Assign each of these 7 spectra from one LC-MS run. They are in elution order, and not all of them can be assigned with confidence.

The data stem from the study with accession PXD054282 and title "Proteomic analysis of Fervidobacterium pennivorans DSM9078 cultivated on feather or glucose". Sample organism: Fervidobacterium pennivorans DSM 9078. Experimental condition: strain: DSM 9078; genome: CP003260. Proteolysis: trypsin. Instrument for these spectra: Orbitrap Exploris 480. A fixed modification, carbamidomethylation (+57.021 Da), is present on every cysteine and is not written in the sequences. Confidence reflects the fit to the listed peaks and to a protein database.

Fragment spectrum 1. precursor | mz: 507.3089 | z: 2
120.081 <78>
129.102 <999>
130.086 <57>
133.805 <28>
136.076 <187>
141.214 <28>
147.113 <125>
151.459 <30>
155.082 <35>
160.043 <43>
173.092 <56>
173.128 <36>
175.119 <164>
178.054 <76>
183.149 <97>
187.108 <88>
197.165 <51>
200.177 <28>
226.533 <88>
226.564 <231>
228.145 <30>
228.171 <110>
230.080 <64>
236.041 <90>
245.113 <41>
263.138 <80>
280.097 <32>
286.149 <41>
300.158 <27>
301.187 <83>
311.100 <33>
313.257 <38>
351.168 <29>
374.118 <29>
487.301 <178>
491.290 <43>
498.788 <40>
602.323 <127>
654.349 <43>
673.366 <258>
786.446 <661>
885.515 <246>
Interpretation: KVIADAIQR - very high
Mods: none
Chemical formula: C44H80N14O13
Calculated mass: 1012.6029 Da
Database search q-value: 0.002
Peak annotations: 175.119 (y1); 487.301 (y4); 602.323 (y5); 673.366 (y6); 786.446 (y7); 885.515 (y8); 228.171 (b2); 286.149 (y2-NH3); 200.177 (a2); 313.257 (a3); 498.788 (precursor-NH3++); 300.158 (int. IAD)

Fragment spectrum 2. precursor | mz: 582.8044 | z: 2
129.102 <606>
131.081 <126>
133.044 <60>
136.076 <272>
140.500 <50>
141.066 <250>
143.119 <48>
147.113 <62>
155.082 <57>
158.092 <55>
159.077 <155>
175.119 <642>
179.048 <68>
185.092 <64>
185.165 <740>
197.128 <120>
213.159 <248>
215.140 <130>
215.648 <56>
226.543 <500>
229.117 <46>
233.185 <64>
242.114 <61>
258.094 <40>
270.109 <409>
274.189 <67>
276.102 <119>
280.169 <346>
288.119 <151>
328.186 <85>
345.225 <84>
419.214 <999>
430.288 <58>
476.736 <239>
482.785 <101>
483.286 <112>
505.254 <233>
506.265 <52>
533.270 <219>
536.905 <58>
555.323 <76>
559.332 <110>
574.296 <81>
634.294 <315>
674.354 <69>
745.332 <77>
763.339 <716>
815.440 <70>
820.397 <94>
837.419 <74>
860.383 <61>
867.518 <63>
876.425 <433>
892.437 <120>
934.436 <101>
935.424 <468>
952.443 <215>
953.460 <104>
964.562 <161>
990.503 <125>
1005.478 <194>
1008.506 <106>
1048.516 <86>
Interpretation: VIDYDEVRR - very high
Mods: none
Chemical formula: C50H81N15O17
Calculated mass: 1163.5935 Da
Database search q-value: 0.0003
Peak annotations: 175.119 (y1); 430.288 (y3); 559.332 (y4); 280.169 (y4++); 674.354 (y5); 837.419 (y6); 419.214 (y6++); 952.443 (y7); 533.270 (y8++); 213.159 (b2); 328.186 (b3); 990.503 (b8); 158.092 (y1-NH3); 820.397 (y6-NH3); 934.436 (y7-H2O); 935.424 (y7-NH3); 1048.516 (y8-NH3); 185.165 (a2); 574.296 (precursor-NH3++); 229.117 (int. ID); 136.076 (Y immonium)

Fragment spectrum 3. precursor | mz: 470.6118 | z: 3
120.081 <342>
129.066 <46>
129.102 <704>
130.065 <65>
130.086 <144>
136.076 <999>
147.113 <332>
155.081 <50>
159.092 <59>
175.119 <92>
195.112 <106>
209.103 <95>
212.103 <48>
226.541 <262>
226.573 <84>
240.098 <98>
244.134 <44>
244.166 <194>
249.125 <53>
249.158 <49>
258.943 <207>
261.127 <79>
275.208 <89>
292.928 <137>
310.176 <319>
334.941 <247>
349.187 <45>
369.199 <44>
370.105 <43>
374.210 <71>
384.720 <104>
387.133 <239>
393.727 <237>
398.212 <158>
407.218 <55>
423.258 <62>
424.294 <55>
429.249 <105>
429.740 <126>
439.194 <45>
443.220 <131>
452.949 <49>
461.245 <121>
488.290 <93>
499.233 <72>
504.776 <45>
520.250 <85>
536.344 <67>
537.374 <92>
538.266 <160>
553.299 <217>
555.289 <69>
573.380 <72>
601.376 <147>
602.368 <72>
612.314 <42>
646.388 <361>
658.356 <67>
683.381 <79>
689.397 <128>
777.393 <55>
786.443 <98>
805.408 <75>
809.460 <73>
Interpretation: KVLM(+15.99)LYGGGSIKK - high
Mods: oxidation on M4
Chemical formula: C64H112N16O17S
Calculated mass: 1408.8112 Da
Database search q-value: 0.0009
Peak annotations: 147.113 (y1); 275.208 (y2); 646.388 (y7); 809.460 (y8); 488.290 (b4); 601.376 (b5); 129.102 (y1-H2O); 130.086 (y1-NH3); 424.294 (b4-CH4SO); 537.374 (b5-CH4SO); 374.210 (b6-NH3++); 573.380 (a5); 136.076 (Y immonium)

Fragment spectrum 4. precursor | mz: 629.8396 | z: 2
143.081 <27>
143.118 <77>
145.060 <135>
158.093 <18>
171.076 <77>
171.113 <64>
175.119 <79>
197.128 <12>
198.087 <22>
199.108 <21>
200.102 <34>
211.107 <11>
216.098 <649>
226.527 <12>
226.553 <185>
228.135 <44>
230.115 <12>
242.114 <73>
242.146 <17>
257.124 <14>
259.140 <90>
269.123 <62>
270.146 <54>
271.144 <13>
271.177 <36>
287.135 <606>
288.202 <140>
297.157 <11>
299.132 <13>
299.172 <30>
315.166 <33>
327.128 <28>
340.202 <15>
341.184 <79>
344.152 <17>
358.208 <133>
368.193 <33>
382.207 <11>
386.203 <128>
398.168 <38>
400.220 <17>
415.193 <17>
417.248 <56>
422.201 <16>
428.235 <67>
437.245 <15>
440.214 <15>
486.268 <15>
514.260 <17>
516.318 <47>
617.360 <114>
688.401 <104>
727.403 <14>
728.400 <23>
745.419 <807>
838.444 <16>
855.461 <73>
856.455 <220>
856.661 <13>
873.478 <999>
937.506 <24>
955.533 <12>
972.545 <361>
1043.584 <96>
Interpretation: SGAAVQGATVELR - very high
Mods: none
Chemical formula: C52H91N17O19
Calculated mass: 1257.6677 Da
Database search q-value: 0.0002
Peak annotations: 175.119 (y1); 288.202 (y2); 417.248 (y3); 516.318 (y4); 617.360 (y5); 688.401 (y6); 745.419 (y7); 873.478 (y8); 437.245 (y8++); 972.545 (y9); 1043.584 (y10); 145.060 (b2); 216.098 (b3); 287.135 (b4); 386.203 (b5); 514.260 (b6); 158.093 (y1-NH3); 271.177 (y2-NH3); 400.220 (y3-NH3); 727.403 (y7-H2O); 728.400 (y7-NH3); 855.461 (y8-H2O); 856.455 (y8-NH3); 428.235 (y8-H2O++); 198.087 (b3-H2O); 269.123 (b4-H2O); 368.193 (b5-H2O); 259.140 (a4); 358.208 (a5); 486.268 (a6); 143.081 (int. AA); 143.118 (int. AV-CO); 171.113 (int. AV); 200.102 (int. GAA); 228.135 (int. VQ); 230.115 (int. GAT); 257.124 (int. QGA); 299.172 (int. AVQ)

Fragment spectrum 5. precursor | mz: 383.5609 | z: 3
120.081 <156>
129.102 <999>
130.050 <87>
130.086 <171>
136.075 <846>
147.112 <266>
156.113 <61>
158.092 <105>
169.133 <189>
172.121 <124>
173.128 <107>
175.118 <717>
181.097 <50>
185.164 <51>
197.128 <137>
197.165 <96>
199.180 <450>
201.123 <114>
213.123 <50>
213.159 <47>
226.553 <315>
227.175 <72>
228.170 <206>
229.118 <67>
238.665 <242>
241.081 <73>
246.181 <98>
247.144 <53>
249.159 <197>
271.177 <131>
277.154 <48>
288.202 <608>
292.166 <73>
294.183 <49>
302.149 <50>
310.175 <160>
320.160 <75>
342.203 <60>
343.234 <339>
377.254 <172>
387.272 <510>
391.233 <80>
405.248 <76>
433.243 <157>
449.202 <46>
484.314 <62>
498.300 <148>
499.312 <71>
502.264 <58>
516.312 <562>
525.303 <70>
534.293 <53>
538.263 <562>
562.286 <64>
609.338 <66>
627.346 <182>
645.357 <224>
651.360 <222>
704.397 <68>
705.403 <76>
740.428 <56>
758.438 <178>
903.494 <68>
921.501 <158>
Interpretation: VKYIEEVIR - very high
Mods: none
Chemical formula: C53H89N13O15
Calculated mass: 1147.6601 Da
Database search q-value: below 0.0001
Peak annotations: 175.118 (y1); 288.202 (y2); 387.272 (y3); 516.312 (y4); 645.357 (y5); 758.438 (y6); 921.501 (y7); 525.303 (y8++); 228.170 (b2); 391.233 (b3); 158.092 (y1-NH3); 271.177 (y2-NH3); 498.300 (y4-H2O); 627.346 (y5-H2O); 740.428 (y6-H2O); 903.494 (y7-H2O); 185.164 (int. VI-CO); 201.123 (int. EV-CO); 213.159 (int. VI); 229.118 (int. EV); 249.159 (int. YI-CO); 277.154 (int. YI); 292.166 (int. KY); 342.203 (int. EVI); 405.248 (int. KYI); 534.293 (int. KYIE); 136.075 (Y immonium)

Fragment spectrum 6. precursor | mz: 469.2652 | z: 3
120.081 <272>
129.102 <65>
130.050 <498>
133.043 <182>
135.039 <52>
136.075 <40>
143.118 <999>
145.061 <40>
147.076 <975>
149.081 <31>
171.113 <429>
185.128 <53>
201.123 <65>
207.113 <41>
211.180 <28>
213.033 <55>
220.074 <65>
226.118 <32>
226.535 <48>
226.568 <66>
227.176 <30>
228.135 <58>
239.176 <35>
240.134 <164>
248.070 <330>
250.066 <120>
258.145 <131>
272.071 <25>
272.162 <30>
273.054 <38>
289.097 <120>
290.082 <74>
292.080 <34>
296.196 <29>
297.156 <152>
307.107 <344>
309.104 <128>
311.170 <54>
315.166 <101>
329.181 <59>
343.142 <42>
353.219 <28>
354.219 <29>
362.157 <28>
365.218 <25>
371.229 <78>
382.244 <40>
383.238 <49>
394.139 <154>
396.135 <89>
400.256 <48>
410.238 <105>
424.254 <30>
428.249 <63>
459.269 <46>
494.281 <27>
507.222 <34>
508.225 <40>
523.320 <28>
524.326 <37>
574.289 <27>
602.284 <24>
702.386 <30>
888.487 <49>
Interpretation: FSALVSVKDIGNR - low; else FSAIVSVKDIGNR - low
The I/L forms fit the peaks equally well.
Peak annotations for the leading candidate: 459.269 (y4); 574.289 (y5); 702.386 (y6); 888.487 (y8); 494.281 (y9++); 207.113 (a2); 120.081 (F immonium)

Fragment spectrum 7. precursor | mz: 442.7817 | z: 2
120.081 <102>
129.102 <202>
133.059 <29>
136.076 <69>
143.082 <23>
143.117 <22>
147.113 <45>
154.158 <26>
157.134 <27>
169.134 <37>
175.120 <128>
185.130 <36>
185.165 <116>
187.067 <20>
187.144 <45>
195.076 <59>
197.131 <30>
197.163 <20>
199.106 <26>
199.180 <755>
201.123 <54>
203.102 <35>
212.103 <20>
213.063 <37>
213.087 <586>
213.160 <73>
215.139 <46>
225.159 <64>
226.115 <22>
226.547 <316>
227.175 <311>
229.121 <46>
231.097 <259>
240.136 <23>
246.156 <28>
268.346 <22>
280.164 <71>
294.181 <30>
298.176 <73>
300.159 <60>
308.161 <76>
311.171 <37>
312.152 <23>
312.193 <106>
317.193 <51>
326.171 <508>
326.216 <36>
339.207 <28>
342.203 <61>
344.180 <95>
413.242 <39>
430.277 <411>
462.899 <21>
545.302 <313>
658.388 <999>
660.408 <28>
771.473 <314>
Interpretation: ILLDIAAR - very high
Mods: none
Chemical formula: C40H73N11O11
Calculated mass: 883.5491 Da
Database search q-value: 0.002
Peak annotations: 175.120 (y1); 246.156 (y2); 317.193 (y3); 430.277 (y4); 545.302 (y5); 658.388 (y6); 771.473 (y7); 227.175 (b2); 199.180 (a2); 143.082 (int. AA); 157.134 (int. IA-CO); 185.130 (int. IA); 342.203 (int. LLD); 413.242 (int. LDIA)